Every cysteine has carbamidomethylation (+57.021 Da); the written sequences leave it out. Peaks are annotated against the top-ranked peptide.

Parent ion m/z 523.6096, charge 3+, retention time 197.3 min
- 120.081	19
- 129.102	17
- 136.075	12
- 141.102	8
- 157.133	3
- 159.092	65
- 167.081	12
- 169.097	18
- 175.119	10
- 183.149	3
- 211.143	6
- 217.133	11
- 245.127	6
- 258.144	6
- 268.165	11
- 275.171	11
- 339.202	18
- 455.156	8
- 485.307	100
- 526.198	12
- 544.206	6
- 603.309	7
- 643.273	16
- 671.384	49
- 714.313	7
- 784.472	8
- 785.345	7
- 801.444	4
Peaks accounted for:
ion	m/z
y4	485.307
immonium W	159.092
y5	671.384
PA internal	169.097
PLQ internal	339.202
y1-H2O	129.102
b6	643.273
b5-H2O	526.198
PAV internal	268.165
y2	275.171
b4-H2O	455.156
y6	784.472
PA-CO internal	141.102
b8	785.345
b7	714.313
y2-NH3	258.144
PL internal	211.143
b5	544.206
PL-CO internal	183.149
Peptide: EMDPAVAAIWPLQK
Estimated probability: 99%
Modifications: none
Precursor mass error: +0.1 ppm
Intensity explained: 82%
Bond coverage: 7 of 13
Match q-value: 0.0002
Protein match: ProQ/FinO domain-containing protein (PP_2182, Q88KV7)
Location: 40-53
Protein's organism: Pseudomonas putida
Order not fixed by the main ion series: E1-A5, P11-L12, Q13-K14

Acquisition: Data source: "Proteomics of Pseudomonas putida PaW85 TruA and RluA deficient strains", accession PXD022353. Sample species: Pseudomonas putida KT2440. The sample: strain: PaW85 (KT2440 isogenic); material: whole cells; genotype: truA deletion; medium: M9 glucose + casamino acids; time: mid-log phase. The protease used was trypsin. The instrument in this experiment was LTQ Orbitrap XL.